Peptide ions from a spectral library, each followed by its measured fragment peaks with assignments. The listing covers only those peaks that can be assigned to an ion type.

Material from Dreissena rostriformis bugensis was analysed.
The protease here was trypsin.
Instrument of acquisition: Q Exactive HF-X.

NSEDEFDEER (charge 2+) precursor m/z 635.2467
102.055 | 22% <imm E>
120.081 | 29% <imm F>
174.087 | 31% <a2>
175.119 | 75% <y1>
202.082 | 44% <b2>
304.164 | 34% <y2>
313.115 | 16% <b3-18>
314.098 | 17% <b3-17>
433.203 | 47% <y3>
548.229 | 38% <y4>
695.297 | 63% <y5>
824.339 | 47% <y6>
939.365 | 100% <y7>
1050.396 | 18% <y8-18>
Conf.: 0.99

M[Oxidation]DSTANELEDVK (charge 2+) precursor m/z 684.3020
129.102 | 100% <y1-18>
130.086 | 32% <y1-17>
147.113 | 58% <y1>
199.072 | 47% <b2-64>
246.182 | 57% <y2>
263.070 | 100% <b2>
286.104 | 20% <b3-64>
350.101 | 18% <b3>
361.210 | 30% <y3>
490.252 | 31% <y4>
603.336 | 32% <y5>
732.383 | 21% <y6>
846.421 | 44% <y7>
917.453 | 43% <y8>
1105.540 | 37% <y10>
Conf.: 0.99

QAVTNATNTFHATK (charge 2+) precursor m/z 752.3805
101.071 | 21% <a1>
110.071 | 55% <imm H>
129.102 | 77% <y1-18>
147.112 | 31% <y1>
172.108 | 56% <a2>
173.128 | 14% <internal-VT-28>
182.092 | 57% <b2-18>
183.076 | 22% <b2-17>
200.103 | 100% <b2>
201.124 | 15% <internal-VT>
209.103 | 15% <internal-HA>
216.098 | 23% <internal-TN>
248.161 | 37% <y2>
281.159 | 31% <b3-18>
282.145 | 49% <b3-17>
299.171 | 94% <b3>
319.198 | 47% <y3>
382.208 | 15% <b4-18>
383.192 | 25% <b4-17>
456.258 | 64% <y4>
496.249 | 14% <b5-18>
568.272 | 29% <b6-17>
603.327 | 37% <y5>
619.797 | 17% <b12-18^2+>
704.372 | 21% <y6>
743.878 | 55% <precursor-17^2+>
818.412 | 31% <y7>
919.462 | 68% <y8>
972.487 | 16% <y9-18>
990.498 | 62% <y9>
1030.492 | 13% <b10-18>
1087.517 | 21% <y10-17>
1104.541 | 59% <y10>
1187.568 | 20% <y11-18>
1188.554 | 24% <y11-17>
1205.596 | 92% <y11>
1304.653 | 36% <y12>
Conf.: 0.99

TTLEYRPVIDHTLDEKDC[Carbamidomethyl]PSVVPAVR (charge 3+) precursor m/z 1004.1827
110.072 | 15% <imm H>
175.120 | 30% <y1>
425.253 | 10% <y4-17>
442.276 | 67% <y4>
445.235 | 11% <b4>
541.346 | 23% <y5>
614.330 | 17% <y11^2+>
663.341 | 17% <b11^2+>
678.855 | 20% <y12^2+>
704.862 | 17% <b12-18^2+>
713.870 | 22% <b12^2+>
727.441 | 14% <y7>
764.395 | 15% <b6>
818.913 | 13% <b14-18^2+>
824.499 | 100% <y8>
827.923 | 36% <b14^2+>
828.426 | 41% <b14^2+ 13C>
892.449 | 29% <b15^2+>
903.452 | 8% <y16-17^2+>
911.952 | 32% <y16^2+>
956.494 | 26% <b16^2+>
984.535 | 76% <y9>
998.186 | 29% <precursor-18^3+>
998.516 | 63% <precursor-17^3+>
1014.006 | 34% <b17^2+>
1073.592 | 16% <b9>
1094.018 | 12% <b18^2+>
1094.527 | 25% <b18^2+ 13C>
1099.557 | 69% <y10>
1124.086 | 10% <y20^2+>
1188.621 | 64% <b10>
1227.641 | 19% <y11>
1325.688 | 15% <b11>
1356.694 | 22% <y12>
1471.716 | 15% <y13>
1584.794 | 9% <y14>
1654.838 | 18% <b14>
Conf.: 0.99

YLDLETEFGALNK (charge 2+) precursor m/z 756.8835
102.055 | 11% <imm E>
120.081 | 15% <imm F>
129.102 | 15% <y1-18>
136.076 | 100% <imm Y>
147.113 | 9% <y1>
249.160 | 86% <a2>
261.157 | 21% <y2>
277.155 | 23% <b2>
358.161 | 9% <internal-DLE>
374.240 | 12% <y3>
392.182 | 45% <b3>
502.300 | 21% <y5>
649.370 | 25% <y6>
778.409 | 10% <y7>
879.458 | 32% <y8>
1008.501 | 20% <y9>
1236.608 | 30% <y11>
Conf.: 0.99

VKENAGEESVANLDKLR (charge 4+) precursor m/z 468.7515
102.055 | 79% <imm E>
175.119 | 71% <y1>
200.140 | 74% <y3-17^2+>
288.204 | 30% <y2>
415.248 | 83% <y7^2+>
416.299 | 44% <y3>
464.784 | 34% <y8^2+>
508.300 | 37% <y9^2+>
531.327 | 53% <y4>
644.414 | 36% <y5>
758.454 | 62% <y6>
812.464 | 25% <y7-17>
829.491 | 100% <y7>
Conf.: 0.99